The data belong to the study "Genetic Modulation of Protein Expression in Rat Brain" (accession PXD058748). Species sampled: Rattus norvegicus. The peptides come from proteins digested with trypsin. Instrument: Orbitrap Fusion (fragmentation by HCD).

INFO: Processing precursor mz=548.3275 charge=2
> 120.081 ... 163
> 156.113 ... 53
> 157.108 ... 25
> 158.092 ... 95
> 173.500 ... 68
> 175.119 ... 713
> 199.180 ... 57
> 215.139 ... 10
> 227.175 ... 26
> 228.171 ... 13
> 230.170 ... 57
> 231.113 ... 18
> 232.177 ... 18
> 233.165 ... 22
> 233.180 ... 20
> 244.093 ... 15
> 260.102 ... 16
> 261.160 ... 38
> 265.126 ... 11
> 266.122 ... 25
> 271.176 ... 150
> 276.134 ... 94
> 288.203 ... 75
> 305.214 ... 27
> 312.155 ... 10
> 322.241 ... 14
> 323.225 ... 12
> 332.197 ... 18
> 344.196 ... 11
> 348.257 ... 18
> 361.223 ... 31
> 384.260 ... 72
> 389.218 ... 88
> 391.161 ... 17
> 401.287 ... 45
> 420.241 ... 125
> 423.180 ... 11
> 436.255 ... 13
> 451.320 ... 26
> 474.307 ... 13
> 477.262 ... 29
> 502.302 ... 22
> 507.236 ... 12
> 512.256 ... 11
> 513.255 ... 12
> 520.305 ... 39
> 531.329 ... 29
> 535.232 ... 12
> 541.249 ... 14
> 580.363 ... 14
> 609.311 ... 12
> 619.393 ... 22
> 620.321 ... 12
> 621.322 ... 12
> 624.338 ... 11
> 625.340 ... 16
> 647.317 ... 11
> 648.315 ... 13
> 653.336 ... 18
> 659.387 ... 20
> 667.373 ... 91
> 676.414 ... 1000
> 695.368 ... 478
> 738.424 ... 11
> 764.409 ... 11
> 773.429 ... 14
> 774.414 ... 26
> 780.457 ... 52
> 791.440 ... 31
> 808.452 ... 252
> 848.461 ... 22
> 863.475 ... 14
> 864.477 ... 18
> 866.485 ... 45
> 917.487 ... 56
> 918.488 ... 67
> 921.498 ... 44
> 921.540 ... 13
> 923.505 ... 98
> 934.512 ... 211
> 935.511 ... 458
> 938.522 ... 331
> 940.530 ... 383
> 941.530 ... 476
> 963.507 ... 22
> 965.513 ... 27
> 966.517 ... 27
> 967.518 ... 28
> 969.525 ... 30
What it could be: {"[+304.2071]-DGAFLIR": 0.45, "[+304.2071]-DGAFLLR": 0.45, "another sequence or form": 0.10}
Leucine and isoleucine cannot be told apart here.
Precursor neutral mass: 1094.640 Da
What each peak is for the leading candidate: 175.119 -> y1, 288.203 -> y2, 401.287 -> y3, 619.393 -> y5, 676.414 -> y6, 420.241 -> b1, 477.262 -> b2, 695.368 -> b4, 808.452 -> b5, 921.540 -> b6, 157.108 -> y1-H2O, 158.092 -> y1-NH3, 271.176 -> y2-NH3, 384.260 -> y3-NH3, 531.329 -> y4-NH3, 659.387 -> y6-NH3, 520.305 -> a3, 667.373 -> a4, 780.457 -> a5, 199.180 -> int(LI-CO), 227.175 -> int(LI), 233.165 -> int(FL-CO), 261.160 -> int(FL), 276.134 -> int(GAF), 332.197 -> int(AFL), 389.218 -> int(GAFL), 120.081 -> imm. F, 305.214 -> intact tag